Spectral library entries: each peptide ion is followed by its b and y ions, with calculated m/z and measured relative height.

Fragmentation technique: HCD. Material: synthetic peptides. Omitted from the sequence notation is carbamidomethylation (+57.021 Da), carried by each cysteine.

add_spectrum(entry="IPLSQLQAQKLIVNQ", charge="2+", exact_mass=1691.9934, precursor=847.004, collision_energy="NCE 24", peaks=[(147.076, 14, "y1"), (211.144, 33, "b2"), (261.119, 92, "y2"), (324.228, 26, "b3"), (360.188, 90, "y3"), (411.260, 16, "b4"), (473.272, 22, "y4"), (521.306, 9, "y9++"), (539.319, 42, "b5"), (554.330, 19, "b10++"), (586.356, 11, "y5"), (610.872, 100, "b11++"), (652.403, 51, "b6"), (667.414, 86, "b12++"), (685.394, 1, "y12++"), (714.451, 25, "y6"), (716.948, 82, "b13++"), (741.936, 3, "y13++"), (773.969, 72, "b14++"), (780.461, 66, "b7"), (790.462, 56, "y14++"), (842.509, 19, "y7"), (851.499, 37, "b8"), (913.547, 30, "y8"), (979.557, 51, "b9"), (1041.605, 24, "y9"), (1107.652, 21, "b10"), (1154.689, 18, "y10"), (1220.736, 40, "b11"), (1282.748, 9, "y11"), (1333.820, 91, "b12"), (1369.780, 20, "y12"), (1432.889, 62, "b13"), (1482.864, 8, "y13"), (1546.932, 3, "b14")])

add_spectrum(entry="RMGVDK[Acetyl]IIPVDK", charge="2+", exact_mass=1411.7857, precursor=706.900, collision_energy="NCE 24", peaks=[(147.113, 14, "y1"), (262.140, 18, "y2"), (421.731, 5, "b7++"), (458.261, 88, "y4"), (478.273, 6, "b8++"), (526.800, 3, "b9++"), (559.266, 14, "b5"), (571.345, 5, "y5"), (729.371, 2, "b6"), (842.455, 15, "b7"), (854.535, 8, "y7"), (955.539, 100, "b8"), (1151.661, 15, "b10"), (1256.692, 2, "y11"), (1266.688, 18, "b11")])

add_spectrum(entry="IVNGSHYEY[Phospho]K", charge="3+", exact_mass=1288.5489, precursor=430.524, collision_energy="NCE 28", peaks=[(147.113, 15, "y1"), (213.160, 17, "b2"), (390.142, 52, "y2"), (410.157, 37, "y5++"), (453.673, 13, "y6++"), (482.184, 37, "y7++"), (519.185, 24, "y3"), (539.206, 100, "y8++"), (588.740, 54, "y9++"), (682.248, 53, "y4"), (819.307, 26, "y5"), (906.339, 11, "y6"), (963.361, 21, "y7"), (1077.404, 3, "y8")])

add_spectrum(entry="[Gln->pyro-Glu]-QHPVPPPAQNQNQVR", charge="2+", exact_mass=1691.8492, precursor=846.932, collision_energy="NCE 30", peaks=[(175.119, 2, "y1"), (249.098, 24, "b2"), (346.151, 17, "b3"), (445.219, 45, "b4"), (527.773, 5, "y9++"), (542.272, 2, "b5"), (576.299, 16, "y10++"), (624.826, 100, "y11++"), (722.886, 2, "y13++"), (758.390, 2, "y6"), (886.449, 2, "y7"), (957.486, 1, "y8"), (1054.539, 8, "y9"), (1151.592, 13, "y10"), (1248.644, 78, "y11"), (1347.713, 2, "y12"), (1444.766, 2, "y13")])

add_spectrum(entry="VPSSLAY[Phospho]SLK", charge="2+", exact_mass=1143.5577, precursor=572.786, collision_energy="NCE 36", peaks=[(147.113, 19, "y1"), (197.128, 17, "b2"), (260.197, 7, "y2"), (284.160, 3, "b3"), (347.229, 17, "y3"), (371.193, 2, "b4"), (387.694, 2, "y6++"), (523.252, 68, "y9++"), (555.314, 1, "b6"), (590.259, 32, "y4"), (661.296, 58, "y5"), (774.380, 26, "y6"), (861.412, 59, "y7"), (948.444, 100, "y8"), (1045.497, 18, "y9")])

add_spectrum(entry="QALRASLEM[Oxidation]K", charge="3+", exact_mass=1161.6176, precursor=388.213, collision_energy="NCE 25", peaks=[(147.113, 29, "y1"), (268.641, 14, "y4++"), (294.148, 86, "y2"), (423.191, 64, "y3"), (425.726, 100, "y7++"), (482.268, 100, "y8++"), (508.763, 29, "b9++"), (517.787, 71, "y9++"), (536.275, 86, "y4"), (623.307, 29, "y5"), (694.344, 21, "y6")])

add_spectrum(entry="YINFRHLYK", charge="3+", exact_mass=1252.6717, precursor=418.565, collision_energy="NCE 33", peaks=[(147.113, 100, "y1"), (310.176, 51, "y2"), (423.260, 8, "y3"), (432.248, 14, "y6++"), (489.269, 43, "y7++"), (545.811, 32, "y8++"), (560.319, 7, "y4"), (694.367, 10, "b5"), (716.420, 9, "y5"), (831.426, 20, "b6"), (863.489, 17, "y6"), (944.510, 11, "b7"), (977.532, 14, "y7")])